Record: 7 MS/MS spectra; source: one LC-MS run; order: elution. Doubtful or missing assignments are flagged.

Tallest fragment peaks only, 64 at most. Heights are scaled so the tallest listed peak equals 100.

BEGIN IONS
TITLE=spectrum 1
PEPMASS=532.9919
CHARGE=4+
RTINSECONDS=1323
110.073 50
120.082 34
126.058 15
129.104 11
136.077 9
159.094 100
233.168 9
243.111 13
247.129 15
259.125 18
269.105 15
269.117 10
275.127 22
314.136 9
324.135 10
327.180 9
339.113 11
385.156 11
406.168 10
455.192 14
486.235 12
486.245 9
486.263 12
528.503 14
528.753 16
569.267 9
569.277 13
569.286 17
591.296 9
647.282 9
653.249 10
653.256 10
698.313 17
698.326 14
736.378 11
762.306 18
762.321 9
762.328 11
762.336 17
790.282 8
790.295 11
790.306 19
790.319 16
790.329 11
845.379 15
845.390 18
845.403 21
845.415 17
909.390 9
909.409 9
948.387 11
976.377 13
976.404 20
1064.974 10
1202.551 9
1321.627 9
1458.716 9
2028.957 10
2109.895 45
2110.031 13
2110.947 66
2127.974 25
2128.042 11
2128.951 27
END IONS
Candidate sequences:
1) ESWMHHWLLFEM[+15.9949]SRHS: 90%
Bond coverage: 6 of 15; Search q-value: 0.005; Protein: HLA class II histocompatibility antigen gamma chain (CD74, P04233); Location: 182-197
Peak identities: Imm-H (110.073); Imm-F (120.082); Imm-W (159.094); y2 (243.111); b3-H2O (385.156); internal-MHH (406.168); y7++ (455.192); y4 (486.245); p-H2O++++ (528.503); p-NH3++++ (528.753); y5-CH4SO (569.277); b5-H2O (653.249); y6-CH4SO (698.326); y6 (762.321); b6-H2O (790.306); y7-CH4SO (845.390); y7 (909.390); b7-H2O (976.377); p++ (1064.974); b9-H2O (1202.551); y10 (1321.627); y11 (1458.716); p (2128.951)

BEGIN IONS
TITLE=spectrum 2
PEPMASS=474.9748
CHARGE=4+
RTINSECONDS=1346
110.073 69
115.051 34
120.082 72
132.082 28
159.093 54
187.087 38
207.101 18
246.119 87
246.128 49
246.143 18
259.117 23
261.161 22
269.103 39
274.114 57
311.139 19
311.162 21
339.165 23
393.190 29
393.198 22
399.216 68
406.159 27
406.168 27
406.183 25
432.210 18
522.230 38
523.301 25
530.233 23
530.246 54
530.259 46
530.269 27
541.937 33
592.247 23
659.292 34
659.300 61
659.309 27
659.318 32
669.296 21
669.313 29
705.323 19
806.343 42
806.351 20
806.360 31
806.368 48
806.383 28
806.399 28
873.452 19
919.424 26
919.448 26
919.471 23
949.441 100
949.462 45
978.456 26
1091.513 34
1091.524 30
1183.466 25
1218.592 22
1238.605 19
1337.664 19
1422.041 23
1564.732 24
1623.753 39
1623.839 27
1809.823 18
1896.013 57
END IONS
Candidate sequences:
1) SWMHHWLLFEMSRH: 99%
Bond coverage: 8 of 13; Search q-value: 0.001; Protein: HLA class II histocompatibility antigen gamma chain (CD74, P04233); Location: 183-196
Peak identities: Imm-H (110.073); Imm-F (120.082); Imm-W (159.093); a2 (246.128); b2 (274.114); y3 (399.216); internal-MHH (406.168); y4 (530.246); y12+++ (541.937); internal-WMHH (592.247); y5 (659.292); y10-H2O++ (669.313); y6 (806.360); y7 (919.448); b7 (978.456); b8 (1091.524); y9 (1218.592); b9 (1238.605); y10-H2O (1337.664); y12 (1623.753); y13 (1809.823)

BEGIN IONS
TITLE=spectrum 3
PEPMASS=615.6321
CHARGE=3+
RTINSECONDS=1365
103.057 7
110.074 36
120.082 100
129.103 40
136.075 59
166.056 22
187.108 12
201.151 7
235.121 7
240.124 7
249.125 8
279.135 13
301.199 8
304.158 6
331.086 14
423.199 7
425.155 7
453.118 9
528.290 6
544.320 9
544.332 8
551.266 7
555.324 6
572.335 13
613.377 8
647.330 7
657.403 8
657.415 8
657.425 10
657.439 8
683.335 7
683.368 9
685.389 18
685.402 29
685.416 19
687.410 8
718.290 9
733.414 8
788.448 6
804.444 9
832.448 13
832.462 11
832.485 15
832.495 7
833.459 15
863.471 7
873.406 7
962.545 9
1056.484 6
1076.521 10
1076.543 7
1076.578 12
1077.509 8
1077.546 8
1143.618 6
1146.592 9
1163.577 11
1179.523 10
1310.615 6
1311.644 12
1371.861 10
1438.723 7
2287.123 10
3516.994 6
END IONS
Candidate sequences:
1) VSRQTLFEDSFQQIM[+15.9949]: 99%
Bond coverage: 11 of 14; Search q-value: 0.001
Peak identities: Imm-F (120.082); y1 (166.056); b2 (187.108); y2 (279.135); a5 (544.320); b5 (572.335); b11-NH3++ (647.330); a6 (657.403); b6 (685.402); b7 (832.462); y14++ (873.406); b9 (1076.543); b9 13C (1077.546); b10 (1163.577); b11 (1310.615); b12 (1438.723)

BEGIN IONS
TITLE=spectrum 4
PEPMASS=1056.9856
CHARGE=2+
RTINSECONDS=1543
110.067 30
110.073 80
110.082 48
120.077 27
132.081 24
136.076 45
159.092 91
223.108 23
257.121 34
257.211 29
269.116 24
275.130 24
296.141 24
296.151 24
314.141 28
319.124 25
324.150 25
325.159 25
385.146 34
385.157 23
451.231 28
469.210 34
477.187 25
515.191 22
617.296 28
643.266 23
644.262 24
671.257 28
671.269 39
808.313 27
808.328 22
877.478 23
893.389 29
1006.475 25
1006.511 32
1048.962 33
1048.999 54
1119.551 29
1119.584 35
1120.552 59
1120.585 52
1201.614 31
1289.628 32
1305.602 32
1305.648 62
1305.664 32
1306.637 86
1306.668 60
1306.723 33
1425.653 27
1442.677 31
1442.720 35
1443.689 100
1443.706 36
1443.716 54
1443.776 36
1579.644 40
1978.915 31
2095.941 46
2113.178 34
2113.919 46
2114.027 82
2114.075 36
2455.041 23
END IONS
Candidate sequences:
1) ESWMHHWLLFEMSRHS: 90%
Bond coverage: 6 of 15; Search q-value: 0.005; Protein: HLA class II histocompatibility antigen gamma chain (CD74, P04233); Location: 182-197
Peak identities: Imm-H (110.073); Imm-W (159.092); b3-H2O (385.146); y4-NH3 (469.210); y5 (617.296); a5 (643.266); b5 (671.257); b6 (808.313); y7 (893.389); y8 (1006.475); y9 (1119.551); y10 (1305.648); y10 13C (1306.637); y10 13C (1306.668); y11-NH3 (1425.653); y11 (1442.720); y11 13C (1443.706); y11 13C (1443.716)

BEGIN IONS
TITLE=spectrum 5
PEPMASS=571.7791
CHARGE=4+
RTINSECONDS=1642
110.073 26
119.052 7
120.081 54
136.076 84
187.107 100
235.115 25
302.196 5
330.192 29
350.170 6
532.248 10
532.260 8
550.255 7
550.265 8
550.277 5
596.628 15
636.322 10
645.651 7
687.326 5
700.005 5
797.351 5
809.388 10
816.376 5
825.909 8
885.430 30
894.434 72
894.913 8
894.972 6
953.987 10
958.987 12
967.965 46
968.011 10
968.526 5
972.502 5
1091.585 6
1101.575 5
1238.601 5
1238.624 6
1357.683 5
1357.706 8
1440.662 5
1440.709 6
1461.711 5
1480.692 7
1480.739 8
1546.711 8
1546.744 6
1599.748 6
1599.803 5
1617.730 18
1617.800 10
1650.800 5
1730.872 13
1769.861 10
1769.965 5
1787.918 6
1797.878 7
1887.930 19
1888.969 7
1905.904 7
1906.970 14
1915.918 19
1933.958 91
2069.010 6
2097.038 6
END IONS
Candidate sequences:
1) HPISDHEATLRCWALGFYPA: 50%
2) HPLSDHEATLRCWALGFYPA: 50%
Mass alone cannot separate the I and L versions.
Peak identities for the leading candidate: Imm-H (110.073); Imm-F (120.081); Imm-Y (136.076); y2 (187.107); b2 (235.115); b3-H2O (330.192); y3 (350.170); b5-H2O (532.248); b5 (550.265); b16+++ (596.628); b17+++ (645.651); b6 (687.326); b18+++ (700.005); b14++ (809.388); b7 (816.376); b16-H2O++ (885.430); b16++ (894.434); b17-H2O++ (958.987); b17++ (967.965); b10 (1101.575); b13 (1546.711); b14-H2O (1599.748); b14 (1617.730); b15 (1730.872); b16-H2O (1769.861); b16 (1787.918)

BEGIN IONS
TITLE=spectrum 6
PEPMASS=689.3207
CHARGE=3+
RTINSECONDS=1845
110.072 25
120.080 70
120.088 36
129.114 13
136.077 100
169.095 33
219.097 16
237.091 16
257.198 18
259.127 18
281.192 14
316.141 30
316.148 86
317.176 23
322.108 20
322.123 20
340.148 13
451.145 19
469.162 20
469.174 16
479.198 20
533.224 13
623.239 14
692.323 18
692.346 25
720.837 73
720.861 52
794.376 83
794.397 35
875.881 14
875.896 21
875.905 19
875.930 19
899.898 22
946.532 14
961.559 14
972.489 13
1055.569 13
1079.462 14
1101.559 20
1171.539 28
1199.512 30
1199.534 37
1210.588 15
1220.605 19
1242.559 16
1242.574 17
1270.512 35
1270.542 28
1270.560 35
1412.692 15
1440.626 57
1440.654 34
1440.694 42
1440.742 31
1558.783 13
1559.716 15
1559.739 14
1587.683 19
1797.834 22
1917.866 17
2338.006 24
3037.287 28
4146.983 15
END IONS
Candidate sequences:
1) SDHEATLRCWALGFYPAE: 90%
Bond coverage: 8 of 17; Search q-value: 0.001
Peak identities: Imm-H (110.072); Imm-F (120.080); Imm-R (129.114); Imm-Y (136.077); internal-PA (169.095); y2 (219.097); y3 (316.148); b3-H2O (322.108); b4-H2O (451.145); b4 (469.162); y4 (479.198); b6-H2O (623.239); b12++ (692.323); b13++ (720.837); b14++ (794.376); b15++ (875.905); a10 (1171.539); b10 (1199.534); a11 (1242.559); b11 (1270.560); b13 (1440.654); a14 (1559.739); b14 (1587.683)

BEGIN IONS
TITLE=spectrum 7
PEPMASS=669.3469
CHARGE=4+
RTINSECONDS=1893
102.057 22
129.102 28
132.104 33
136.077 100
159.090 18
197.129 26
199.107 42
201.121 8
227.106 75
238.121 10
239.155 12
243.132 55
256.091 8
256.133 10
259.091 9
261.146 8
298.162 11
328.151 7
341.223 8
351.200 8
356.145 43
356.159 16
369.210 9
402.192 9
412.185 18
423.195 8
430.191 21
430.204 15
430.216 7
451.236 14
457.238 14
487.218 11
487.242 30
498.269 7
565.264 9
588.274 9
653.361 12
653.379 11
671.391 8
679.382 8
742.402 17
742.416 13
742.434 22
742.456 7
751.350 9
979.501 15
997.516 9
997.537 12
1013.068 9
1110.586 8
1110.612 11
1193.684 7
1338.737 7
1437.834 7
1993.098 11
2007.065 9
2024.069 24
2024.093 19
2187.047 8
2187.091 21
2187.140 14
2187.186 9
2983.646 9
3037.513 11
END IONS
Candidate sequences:
1) DDKAKLAPGTIVEVWKDSAYPEEL: 90%
Bond coverage: 11 of 23; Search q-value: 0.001; Protein: Beta-hexosaminidase subunit beta (HEXB, P07686); Location: 410-433
Peak identities: Imm-E (102.057); y1 (132.104); Imm-Y (136.077); Imm-W (159.090); internal-PGT-H2O (238.121); y2-H2O (243.132); internal-PGT (256.133); y2 (261.146); internal-PEE (356.145); internal-PGTI (369.210); b4-H2O (412.185); b4 (430.191); internal-WKD (430.216); y4 (487.242); b6-H2O (653.361); b6 (671.391); b7 (742.416); b10-H2O (979.501); b10 (997.537); b19++ (1013.068); b11 (1110.612); b13 (1338.737); b14 (1437.834); b19-H2O (2007.065)

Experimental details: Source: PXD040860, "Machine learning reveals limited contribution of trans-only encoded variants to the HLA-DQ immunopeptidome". The biological material was derived from Homo sapiens. The sample: run type: fraction series; strain: IHW09004; material: HLA-homozygous B lymphoblastoid cells; medium: RPMI with 15% fetal bovine serum and sodium pyruvate; extract: HLA-DQ-bound peptides (SPVL3 antibody affinity eluate); fraction: RP-HPLC fraction 25. The peptides were analyzed without enzymatic digestion. What were the spectra measured on? TripleTOF 5600.